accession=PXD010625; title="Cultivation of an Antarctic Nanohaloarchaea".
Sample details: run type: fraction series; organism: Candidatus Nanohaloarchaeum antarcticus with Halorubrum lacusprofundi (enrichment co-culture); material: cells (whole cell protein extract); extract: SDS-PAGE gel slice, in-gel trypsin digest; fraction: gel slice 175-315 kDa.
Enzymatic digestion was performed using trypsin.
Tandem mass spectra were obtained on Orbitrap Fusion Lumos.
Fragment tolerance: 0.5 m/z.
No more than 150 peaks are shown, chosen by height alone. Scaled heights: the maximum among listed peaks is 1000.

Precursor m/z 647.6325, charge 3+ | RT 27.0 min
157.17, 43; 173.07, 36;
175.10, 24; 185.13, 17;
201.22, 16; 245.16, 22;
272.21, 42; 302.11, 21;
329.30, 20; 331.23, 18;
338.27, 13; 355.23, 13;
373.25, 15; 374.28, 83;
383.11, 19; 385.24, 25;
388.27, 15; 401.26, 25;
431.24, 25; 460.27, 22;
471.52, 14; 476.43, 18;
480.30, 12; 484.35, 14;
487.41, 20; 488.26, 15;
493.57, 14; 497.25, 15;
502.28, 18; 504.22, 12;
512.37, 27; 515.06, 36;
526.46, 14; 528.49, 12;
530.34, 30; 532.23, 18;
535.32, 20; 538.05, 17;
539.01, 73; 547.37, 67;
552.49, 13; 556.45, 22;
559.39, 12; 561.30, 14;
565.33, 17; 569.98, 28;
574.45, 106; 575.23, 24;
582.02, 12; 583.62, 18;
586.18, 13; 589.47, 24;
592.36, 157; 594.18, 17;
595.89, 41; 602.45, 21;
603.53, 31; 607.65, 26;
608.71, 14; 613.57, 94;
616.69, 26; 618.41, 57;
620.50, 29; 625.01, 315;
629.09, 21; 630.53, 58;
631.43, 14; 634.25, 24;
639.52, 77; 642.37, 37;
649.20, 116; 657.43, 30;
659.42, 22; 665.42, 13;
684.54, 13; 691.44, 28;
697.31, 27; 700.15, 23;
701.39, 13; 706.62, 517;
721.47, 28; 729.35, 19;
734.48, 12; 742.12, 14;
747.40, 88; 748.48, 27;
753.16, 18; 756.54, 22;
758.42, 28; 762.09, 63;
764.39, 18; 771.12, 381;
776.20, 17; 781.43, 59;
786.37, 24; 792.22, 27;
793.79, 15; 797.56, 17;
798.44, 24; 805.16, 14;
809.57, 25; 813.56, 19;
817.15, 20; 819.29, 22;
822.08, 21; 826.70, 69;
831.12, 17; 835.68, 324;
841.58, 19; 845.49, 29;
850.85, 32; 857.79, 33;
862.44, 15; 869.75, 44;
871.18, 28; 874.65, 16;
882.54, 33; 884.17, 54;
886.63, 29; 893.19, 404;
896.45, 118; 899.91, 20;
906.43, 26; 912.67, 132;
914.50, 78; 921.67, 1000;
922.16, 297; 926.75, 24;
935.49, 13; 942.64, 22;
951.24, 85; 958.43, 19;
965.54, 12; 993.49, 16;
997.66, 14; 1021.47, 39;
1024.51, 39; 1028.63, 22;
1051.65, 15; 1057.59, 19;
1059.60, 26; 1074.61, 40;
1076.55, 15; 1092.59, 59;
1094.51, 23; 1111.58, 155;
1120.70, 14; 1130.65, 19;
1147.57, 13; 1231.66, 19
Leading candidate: VN[+0.9840]GEEYTATLDASERER
How sure: 95%
Mods: deamidation on N2 | Share of listed intensity explained: 40% | Precursor neutral mass: 1939.876 Da
Peak assignments: 175.10 y1 | 272.21 b3 | 374.28 y6^2 | 401.26 b4 | 460.27 y3 | 574.45 y10^2 | 625.01 y11^2 | 706.62 y12^2 | 747.40 y6 | 748.48 y6 13C | 771.12 y13^2 | 835.68 y14^2 | 912.67 y16-H2O^2 | 921.67 y16^2